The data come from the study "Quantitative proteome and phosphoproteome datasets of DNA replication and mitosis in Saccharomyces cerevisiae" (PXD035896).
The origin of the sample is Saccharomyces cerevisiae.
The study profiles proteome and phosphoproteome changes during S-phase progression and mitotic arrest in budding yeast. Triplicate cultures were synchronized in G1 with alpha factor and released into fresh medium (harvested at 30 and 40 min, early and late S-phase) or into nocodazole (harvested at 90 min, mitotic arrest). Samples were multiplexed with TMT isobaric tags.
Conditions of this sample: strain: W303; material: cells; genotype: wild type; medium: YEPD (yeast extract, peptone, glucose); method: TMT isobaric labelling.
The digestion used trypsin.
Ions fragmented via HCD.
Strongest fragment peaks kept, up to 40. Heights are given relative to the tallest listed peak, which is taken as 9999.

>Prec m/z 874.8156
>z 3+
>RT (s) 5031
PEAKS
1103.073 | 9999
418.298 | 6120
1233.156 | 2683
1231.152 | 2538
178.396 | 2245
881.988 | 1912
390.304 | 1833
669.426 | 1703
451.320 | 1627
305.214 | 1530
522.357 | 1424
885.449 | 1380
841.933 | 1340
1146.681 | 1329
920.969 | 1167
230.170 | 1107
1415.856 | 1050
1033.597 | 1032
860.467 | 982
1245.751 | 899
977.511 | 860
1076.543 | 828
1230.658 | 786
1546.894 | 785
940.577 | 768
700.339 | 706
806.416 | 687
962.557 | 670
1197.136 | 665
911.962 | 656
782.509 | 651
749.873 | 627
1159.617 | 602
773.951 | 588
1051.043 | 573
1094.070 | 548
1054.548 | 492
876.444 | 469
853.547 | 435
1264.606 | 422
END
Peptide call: unassigned